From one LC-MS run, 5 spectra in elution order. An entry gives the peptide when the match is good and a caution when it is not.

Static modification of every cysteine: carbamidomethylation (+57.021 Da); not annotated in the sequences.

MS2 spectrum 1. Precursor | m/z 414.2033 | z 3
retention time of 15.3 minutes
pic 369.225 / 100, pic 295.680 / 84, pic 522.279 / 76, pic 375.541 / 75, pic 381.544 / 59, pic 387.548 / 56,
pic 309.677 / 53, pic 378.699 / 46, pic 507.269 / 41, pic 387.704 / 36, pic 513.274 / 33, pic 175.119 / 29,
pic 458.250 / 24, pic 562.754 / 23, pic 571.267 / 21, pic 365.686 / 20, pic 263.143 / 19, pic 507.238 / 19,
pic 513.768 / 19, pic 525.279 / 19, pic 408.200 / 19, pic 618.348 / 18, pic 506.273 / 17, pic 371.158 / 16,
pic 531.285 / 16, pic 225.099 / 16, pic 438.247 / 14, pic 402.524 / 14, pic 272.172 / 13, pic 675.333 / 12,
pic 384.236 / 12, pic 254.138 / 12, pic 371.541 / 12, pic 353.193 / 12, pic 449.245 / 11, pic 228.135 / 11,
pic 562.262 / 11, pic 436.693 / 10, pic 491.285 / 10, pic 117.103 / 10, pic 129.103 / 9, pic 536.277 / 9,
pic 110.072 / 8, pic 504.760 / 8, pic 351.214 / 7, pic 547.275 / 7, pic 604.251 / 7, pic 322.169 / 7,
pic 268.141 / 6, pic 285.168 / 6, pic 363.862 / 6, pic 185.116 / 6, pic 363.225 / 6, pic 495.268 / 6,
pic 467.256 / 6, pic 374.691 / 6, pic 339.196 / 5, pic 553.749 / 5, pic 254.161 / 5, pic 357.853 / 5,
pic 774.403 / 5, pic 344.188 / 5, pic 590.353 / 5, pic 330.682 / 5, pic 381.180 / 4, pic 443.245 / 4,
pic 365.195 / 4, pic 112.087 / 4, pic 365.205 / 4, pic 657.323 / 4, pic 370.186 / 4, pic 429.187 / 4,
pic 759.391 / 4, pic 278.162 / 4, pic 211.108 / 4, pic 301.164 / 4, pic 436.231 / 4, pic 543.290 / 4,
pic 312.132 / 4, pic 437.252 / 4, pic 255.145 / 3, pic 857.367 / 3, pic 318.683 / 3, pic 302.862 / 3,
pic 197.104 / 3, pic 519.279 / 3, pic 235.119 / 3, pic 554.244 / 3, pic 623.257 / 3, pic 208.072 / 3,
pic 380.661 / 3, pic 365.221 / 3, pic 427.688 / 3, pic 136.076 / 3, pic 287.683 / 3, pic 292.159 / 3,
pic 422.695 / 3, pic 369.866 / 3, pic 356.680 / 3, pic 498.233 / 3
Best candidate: VQRPHSS[Phospho]PPR
Estimated confidence: 95%
Assigned peaks:
110.072,imm. H
112.087,imm. R-NH3
175.119,y1
185.116,y3²⁺
197.104,internal HS-CO
211.108,b2-NH3
225.099,internal HS
228.135,b2
235.119,internal PH
254.161,y2-H2O
255.145,y2-NH3
263.143,y5-H3PO4²⁺
272.172,y2
285.168,internal QR
301.164,b5-NH3²⁺
309.677,b5²⁺
312.132,y5²⁺
344.188,b6-H2O²⁺
351.214,y3-H2O
353.193,b6²⁺
369.225,y3
380.661,y6²⁺
381.180,y9³⁺
381.544,p-H3PO4³⁺
384.236,b3
387.704,b7-H3PO4²⁺
408.200,p-H2O³⁺
427.688,b7-H2O²⁺
429.187,y7²⁺
436.231,b8-H3PO4²⁺
436.693,b7²⁺
438.247,y4-H3PO4
458.250,y8-H3PO4²⁺
498.233,y8-H2O²⁺
507.238,y8²⁺
519.279,internal QRPH
522.279,y9-H3PO4²⁺
525.279,y5-H3PO4
562.262,y9-H2O²⁺
562.754,y9-NH3²⁺
571.267,y9²⁺
590.353,a5
618.348,b5
623.257,y5
759.391,y7-H3PO4
774.403,b7-H3PO4
857.367,y7

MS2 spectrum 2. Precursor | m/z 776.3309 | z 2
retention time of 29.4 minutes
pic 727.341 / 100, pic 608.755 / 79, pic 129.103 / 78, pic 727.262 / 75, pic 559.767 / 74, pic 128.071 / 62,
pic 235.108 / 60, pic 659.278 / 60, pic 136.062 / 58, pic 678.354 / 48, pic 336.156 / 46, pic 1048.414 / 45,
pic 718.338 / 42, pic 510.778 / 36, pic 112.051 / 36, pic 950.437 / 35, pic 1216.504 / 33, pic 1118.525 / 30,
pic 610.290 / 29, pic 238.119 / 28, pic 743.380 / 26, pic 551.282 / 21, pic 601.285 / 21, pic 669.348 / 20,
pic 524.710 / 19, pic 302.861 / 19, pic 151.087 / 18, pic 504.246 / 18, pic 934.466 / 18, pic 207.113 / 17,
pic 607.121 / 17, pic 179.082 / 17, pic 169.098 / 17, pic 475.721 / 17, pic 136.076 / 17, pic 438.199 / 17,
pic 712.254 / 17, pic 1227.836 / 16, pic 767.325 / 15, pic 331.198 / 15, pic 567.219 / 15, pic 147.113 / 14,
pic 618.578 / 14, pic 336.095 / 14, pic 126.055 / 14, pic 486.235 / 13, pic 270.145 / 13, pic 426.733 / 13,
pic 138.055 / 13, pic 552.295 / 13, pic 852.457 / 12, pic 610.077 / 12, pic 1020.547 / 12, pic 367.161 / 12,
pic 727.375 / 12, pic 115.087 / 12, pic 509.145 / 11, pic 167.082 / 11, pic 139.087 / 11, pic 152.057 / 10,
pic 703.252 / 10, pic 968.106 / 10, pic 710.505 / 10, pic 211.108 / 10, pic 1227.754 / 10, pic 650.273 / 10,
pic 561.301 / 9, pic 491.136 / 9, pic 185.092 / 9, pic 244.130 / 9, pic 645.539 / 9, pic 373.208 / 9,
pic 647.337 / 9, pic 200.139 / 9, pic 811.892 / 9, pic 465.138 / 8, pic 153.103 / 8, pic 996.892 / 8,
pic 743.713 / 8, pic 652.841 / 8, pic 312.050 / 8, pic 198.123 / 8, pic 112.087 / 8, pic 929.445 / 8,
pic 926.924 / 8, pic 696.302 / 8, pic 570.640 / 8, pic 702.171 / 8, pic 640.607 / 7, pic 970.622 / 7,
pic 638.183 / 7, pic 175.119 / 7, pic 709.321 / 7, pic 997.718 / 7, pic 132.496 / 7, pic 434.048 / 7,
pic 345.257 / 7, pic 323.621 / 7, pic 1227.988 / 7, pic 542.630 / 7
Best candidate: YATPAPSAKS[Phospho]S[Phospho]PSK
Estimated confidence: 80%
Assigned peaks:
129.103,y1-H2O
136.076,imm. Y
147.113,y1
207.113,a2
235.108,b2
270.145,internal ATP
331.198,y3
336.156,b3
475.721,y9-H3PO4²⁺
486.235,b5-H2O
504.246,b5
524.710,y9²⁺
559.767,y11-H3PO4²⁺
567.219,y5-H3PO4
608.755,y11²⁺
610.290,y12-H3PO4²⁺
650.273,y12-H2O²⁺
659.278,y12²⁺
727.341,p-H3PO4²⁺
767.325,p-H2O²⁺
950.437,y9-H3PO4
1048.414,y9
1118.525,y11-H3PO4
1216.504,y11

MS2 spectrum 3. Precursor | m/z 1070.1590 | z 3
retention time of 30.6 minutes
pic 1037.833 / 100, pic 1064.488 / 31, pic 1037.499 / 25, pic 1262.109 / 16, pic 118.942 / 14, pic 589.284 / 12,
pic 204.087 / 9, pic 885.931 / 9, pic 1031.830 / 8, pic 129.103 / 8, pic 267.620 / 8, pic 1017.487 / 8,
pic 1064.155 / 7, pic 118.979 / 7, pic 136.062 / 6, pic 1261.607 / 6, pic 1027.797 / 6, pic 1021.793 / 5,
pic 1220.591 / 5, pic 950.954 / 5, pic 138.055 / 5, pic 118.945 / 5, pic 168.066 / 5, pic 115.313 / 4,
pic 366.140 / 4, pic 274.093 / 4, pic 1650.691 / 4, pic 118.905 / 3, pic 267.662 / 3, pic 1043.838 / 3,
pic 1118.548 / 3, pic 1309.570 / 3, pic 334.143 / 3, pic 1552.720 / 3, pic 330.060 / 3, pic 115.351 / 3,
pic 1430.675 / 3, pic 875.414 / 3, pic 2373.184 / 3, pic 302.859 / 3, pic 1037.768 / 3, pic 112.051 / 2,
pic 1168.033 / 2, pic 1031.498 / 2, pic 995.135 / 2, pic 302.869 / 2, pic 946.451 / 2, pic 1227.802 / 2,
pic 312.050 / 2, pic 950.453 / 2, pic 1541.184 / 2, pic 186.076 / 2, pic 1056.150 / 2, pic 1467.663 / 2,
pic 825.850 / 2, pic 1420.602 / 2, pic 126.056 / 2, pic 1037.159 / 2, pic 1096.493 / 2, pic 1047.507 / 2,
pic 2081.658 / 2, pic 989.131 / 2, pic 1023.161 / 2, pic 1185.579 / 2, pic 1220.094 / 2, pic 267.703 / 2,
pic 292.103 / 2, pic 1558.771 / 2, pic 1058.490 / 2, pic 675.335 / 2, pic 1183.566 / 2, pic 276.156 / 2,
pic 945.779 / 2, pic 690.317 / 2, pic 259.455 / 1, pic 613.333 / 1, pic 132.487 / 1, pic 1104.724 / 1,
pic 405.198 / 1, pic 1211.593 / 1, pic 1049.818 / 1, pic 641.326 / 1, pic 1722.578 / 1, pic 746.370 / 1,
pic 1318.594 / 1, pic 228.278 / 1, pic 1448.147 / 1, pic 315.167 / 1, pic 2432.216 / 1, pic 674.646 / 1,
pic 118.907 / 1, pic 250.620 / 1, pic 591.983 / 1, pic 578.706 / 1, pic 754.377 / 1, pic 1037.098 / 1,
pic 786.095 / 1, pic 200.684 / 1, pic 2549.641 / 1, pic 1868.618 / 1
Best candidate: KGEGTTTAEAAPATGSKPDEPGKAGET[Phospho]PSEEK
Estimated confidence: 90%
Assigned peaks:
129.103,y1-H2O
276.156,y2
315.167,b3
405.198,y3
589.284,y5
675.335,b7
746.370,b8
825.850,y15²⁺
875.414,b9
885.931,b19²⁺
946.451,b10
950.453,b20²⁺
950.954,b20²⁺ isotope
1017.487,b11
1037.499,p-H3PO4³⁺
1047.507,y21-H3PO4²⁺
1064.155,p-H2O³⁺
1064.488,p-NH3³⁺
1096.493,y21²⁺
1118.548,b24-NH3²⁺
1185.579,b13
1211.593,y12-H3PO4
1220.094,b26²⁺
1220.591,b26²⁺ isotope
1261.607,b27-H3PO4²⁺
1262.109,b27-H3PO4²⁺ isotope
1309.570,y12
1420.602,y13-H2O
1430.675,b16
1552.720,y15-H3PO4
1558.771,b17
1650.691,y15

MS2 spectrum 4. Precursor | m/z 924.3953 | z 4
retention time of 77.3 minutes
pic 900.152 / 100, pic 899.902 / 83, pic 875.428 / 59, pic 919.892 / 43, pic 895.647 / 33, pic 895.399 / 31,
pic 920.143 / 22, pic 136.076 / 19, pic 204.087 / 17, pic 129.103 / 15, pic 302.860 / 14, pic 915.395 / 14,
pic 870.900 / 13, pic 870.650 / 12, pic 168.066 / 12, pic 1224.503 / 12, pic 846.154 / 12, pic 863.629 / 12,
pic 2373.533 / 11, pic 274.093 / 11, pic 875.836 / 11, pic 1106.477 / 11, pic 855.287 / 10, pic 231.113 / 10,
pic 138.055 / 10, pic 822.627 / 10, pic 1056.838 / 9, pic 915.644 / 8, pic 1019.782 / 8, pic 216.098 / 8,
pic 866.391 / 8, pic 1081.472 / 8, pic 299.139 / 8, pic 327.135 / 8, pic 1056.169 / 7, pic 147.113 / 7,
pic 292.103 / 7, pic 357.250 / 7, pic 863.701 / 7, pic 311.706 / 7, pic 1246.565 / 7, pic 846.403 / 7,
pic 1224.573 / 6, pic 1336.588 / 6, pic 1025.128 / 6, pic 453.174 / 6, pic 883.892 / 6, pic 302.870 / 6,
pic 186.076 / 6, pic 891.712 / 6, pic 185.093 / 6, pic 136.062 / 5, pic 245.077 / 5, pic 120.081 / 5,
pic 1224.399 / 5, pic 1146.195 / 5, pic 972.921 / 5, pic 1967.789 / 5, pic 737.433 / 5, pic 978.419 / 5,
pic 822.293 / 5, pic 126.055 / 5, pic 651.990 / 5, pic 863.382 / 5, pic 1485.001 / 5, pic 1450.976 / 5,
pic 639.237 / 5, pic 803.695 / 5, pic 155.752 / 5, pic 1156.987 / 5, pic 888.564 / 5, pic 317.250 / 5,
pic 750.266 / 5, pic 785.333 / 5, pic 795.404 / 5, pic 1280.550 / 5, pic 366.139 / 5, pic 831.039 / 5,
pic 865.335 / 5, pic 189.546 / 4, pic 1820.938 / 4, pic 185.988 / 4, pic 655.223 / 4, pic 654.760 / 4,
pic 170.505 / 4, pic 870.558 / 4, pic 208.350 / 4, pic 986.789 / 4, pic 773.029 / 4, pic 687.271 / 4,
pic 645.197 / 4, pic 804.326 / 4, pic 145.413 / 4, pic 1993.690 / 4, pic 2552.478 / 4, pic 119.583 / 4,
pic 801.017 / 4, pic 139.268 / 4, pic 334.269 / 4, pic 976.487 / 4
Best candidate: EDAHADPEIQPMKEDDGTFGEY[Phospho]SDAEDHKPLK
Estimated confidence: 80%
Alternatives: EDAHADPEIQPMKEDDGTFGEYS[Phospho]DAEDHKPLK (prob. 5%)
Too few site-determining ions to place the modification firmly.
Assigned peaks (top candidate):
120.081,imm. F
129.103,y1-H2O
136.076,imm. Y
147.113,y1
245.077,b2
311.706,y5²⁺
357.250,y3
453.174,b4
639.237,b6
737.433,y6
863.382,y30⁴⁺
863.629,y30⁴⁺ isotope
863.701,y22³⁺
865.335,b8
899.902,p-H3PO4⁴⁺
900.152,p-H3PO4⁴⁺ isotope
919.892,p-H2O⁴⁺
920.143,p-NH3⁴⁺
978.419,b9
1081.472,y28³⁺
1106.477,b10
1156.987,b21²⁺

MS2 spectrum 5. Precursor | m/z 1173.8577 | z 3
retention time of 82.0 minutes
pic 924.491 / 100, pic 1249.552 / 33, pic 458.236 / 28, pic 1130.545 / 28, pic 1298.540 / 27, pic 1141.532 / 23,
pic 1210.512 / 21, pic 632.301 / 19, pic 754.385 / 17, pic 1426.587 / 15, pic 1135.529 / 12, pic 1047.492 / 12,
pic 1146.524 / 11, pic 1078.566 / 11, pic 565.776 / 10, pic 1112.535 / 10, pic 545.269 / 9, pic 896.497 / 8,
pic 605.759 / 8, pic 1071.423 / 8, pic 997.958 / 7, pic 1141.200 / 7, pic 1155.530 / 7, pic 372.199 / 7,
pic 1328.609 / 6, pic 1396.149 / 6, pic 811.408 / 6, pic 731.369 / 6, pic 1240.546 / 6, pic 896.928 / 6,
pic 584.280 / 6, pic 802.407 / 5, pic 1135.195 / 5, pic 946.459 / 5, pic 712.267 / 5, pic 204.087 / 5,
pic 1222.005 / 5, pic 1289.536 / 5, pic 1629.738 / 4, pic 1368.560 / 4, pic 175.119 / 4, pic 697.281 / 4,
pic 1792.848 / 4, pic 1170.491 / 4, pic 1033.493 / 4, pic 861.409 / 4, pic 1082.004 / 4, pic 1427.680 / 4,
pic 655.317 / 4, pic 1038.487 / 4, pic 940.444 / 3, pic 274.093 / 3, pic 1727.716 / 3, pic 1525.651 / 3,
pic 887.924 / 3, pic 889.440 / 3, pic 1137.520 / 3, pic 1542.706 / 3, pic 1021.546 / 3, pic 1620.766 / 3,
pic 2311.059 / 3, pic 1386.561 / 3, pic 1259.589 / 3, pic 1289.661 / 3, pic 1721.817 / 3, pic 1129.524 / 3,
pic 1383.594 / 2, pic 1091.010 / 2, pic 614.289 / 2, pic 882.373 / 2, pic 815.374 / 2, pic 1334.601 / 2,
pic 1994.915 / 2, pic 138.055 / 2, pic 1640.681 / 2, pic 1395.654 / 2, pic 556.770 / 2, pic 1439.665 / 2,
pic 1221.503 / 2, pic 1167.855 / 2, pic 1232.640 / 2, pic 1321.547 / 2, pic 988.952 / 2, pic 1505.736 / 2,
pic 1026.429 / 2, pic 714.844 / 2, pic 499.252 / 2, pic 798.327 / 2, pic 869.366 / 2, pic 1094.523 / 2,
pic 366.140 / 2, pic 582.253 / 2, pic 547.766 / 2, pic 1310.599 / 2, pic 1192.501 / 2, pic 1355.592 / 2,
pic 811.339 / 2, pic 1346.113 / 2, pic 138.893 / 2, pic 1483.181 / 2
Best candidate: SAGRPDAVGLPGPGGSEDTASDVSEPS[Phospho]GSAVSSPGER
Estimated confidence: 55%
Alternatives: SAGRPDAVGLPGPGGSEDTASDVS[Phospho]EPSGSAVSSPGER (prob. 40%)
Too few site-determining ions to place the modification firmly.
Assigned peaks (top candidate):
175.119,y1
372.199,b4
458.236,y4
545.269,y5
556.770,y12-H3PO4²⁺
584.280,b6
605.759,y12²⁺
614.289,y6-H2O
632.301,y6
655.317,b7
731.369,y7
754.385,b8
802.407,y8
811.408,b9
815.374,y17-H3PO4²⁺
861.409,b19²⁺
887.924,b20-H2O²⁺
889.440,y9
896.497,a10
896.928,b20²⁺
924.491,b10
940.444,b21²⁺
946.459,y10
988.952,b22-H2O²⁺
997.958,b22²⁺
1021.546,b11
1038.487,b23-H2O²⁺
1047.492,b23²⁺
1078.566,b12
1082.004,b24-H2O²⁺
1091.010,b24²⁺
1112.535,y12-H3PO4
1141.200,p-H3PO4³⁺
1141.532,p-H3PO4³⁺ isotope
1146.524,b25-H2O²⁺
1155.530,b25²⁺
1167.855,p-H2O³⁺
1192.501,y12-H2O
1210.512,y12
1221.503,y25²⁺
1222.005,y25²⁺ isotope
1232.640,b14
1249.552,y27-H3PO4²⁺
1289.536,y27-H2O²⁺
1289.661,b15
1298.540,y27²⁺
1310.599,b29-H3PO4²⁺
1321.547,y13-H2O
1328.609,y14-H3PO4
1334.601,y29-H3PO4²⁺
1346.113,b30-H3PO4²⁺
1383.594,y29²⁺
1395.654,b31-H3PO4²⁺
1396.149,b31-H3PO4²⁺ isotope
1426.587,y14
1427.680,y15-H3PO4
1505.736,b17
1525.651,y15
1542.706,y16-H3PO4
1620.766,b18
1629.738,y17-H3PO4
1640.681,y16
1721.817,b19
1727.716,y17
1792.848,b20
1994.915,b22

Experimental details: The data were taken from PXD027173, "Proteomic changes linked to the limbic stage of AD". The sample was taken from Homo sapiens. Postmortem brain regions affected in the limbic stage of Alzheimer's disease (Braak III-IV) were compared with control brains by global proteomics, acetylation stoichiometry and phosphoproteomics. The regions are total hippocampus, CA1, entorhinal cortex and perirhinal cortex. Only 7 runs are deposited here, all from Alzheimer's disease tissue, mostly phosphoproteome runs. Recorded for this sample: material: brain tissue, entorhinal cortex; clinical group: Alzheimer's disease (Braak stage III-IV); extract: Fe(III)-IMAC phosphopeptide enrichment. The enzyme used for digestion was trypsin. Instrument and fragmentation method: Q Exactive HF, HCD.